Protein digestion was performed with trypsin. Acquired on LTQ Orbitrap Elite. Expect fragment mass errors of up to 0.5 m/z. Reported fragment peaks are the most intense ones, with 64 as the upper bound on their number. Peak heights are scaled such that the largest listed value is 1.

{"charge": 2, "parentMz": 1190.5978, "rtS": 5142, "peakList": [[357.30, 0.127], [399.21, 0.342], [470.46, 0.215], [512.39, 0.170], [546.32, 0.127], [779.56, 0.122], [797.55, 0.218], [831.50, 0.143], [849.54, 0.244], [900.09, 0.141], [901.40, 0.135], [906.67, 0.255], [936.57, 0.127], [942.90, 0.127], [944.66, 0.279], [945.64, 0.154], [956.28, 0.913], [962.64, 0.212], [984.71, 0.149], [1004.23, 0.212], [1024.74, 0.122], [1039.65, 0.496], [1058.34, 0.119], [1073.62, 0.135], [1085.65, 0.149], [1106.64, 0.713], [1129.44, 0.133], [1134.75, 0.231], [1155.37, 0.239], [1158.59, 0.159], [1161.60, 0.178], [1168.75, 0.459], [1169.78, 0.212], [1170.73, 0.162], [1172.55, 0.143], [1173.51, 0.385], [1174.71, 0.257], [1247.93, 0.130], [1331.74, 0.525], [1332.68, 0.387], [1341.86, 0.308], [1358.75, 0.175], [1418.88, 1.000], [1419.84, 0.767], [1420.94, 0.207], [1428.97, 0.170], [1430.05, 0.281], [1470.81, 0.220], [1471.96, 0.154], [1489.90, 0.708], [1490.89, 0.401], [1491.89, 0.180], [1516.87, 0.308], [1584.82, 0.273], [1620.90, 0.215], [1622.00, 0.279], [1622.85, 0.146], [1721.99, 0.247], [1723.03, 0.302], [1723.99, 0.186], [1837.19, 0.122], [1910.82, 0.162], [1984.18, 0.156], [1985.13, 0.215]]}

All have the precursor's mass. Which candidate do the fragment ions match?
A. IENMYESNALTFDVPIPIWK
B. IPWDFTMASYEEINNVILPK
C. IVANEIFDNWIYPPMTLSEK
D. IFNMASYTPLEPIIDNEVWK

Candidate B: IPWDFTMASYEEINNVILPK. b and y ions with a match: 1 for A, 17 for B, 1 for C and 0 for D.

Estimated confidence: confident, 99%
Annotated peaks: 357.30 [y3]; 470.46 [y4]; 797.55 [y7]; 1039.65 [y9]; 1168.75 [y10]; 1331.74 [y11]; 1418.88 [y12]; 1489.90 [y13]; 1620.90 [y14]; 1721.99 [y15]; 1984.18 [y17]; 1085.65 [y18++]; 512.39 [b4]; 962.64 [b8]; 1341.86 [b11]; 1470.81 [b12]; 1910.82 [b16]; 779.56 [y7-H2O]; 944.66 [b8-H2O]; 945.64 [b8-H2O isotope]; 1169.78 [y10 isotope]; 1332.68 [y11 isotope]; 1419.84 [y12 isotope]; 1471.96 [b12 isotope]; 1490.89 [y13 isotope]; 1723.03 [y15 isotope]; 1985.13 [y17 isotope]